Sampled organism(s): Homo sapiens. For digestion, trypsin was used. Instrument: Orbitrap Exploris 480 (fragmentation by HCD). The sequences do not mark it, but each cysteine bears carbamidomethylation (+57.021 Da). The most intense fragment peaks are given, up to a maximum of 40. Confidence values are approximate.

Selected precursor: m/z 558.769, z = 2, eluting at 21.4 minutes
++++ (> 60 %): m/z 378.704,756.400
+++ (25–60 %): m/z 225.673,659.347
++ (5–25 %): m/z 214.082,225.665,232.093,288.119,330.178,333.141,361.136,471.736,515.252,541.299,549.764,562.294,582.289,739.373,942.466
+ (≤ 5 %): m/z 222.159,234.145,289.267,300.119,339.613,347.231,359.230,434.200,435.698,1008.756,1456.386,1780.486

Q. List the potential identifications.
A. {"SSGEPPKSGDR": "confident, 99%"}

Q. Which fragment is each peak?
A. 214.082 b3-H2O+, 232.093 b3+, 330.178 y6++, 333.141 a4+, 361.136 b4+, 378.704 y7++, 434.200 y4+, 471.736 y9++, 515.252 y10++, 549.764 parent-H2O++, 562.294 y5+, 582.289 PPKSGD internal, 659.347 y6+, 739.373 y7-NH3+, 756.400 y7+, 942.466 y9+

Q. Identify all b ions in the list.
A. b3 and b4.

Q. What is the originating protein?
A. Microtubule-associated protein tau (MAPT, P10636), residues 501 to 511.

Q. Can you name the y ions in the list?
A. y4, y5, y6, y7, y9 and y10.

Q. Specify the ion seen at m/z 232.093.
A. m/z 232.093, ion b3+, the first 3 residues (SSG), charge 1+.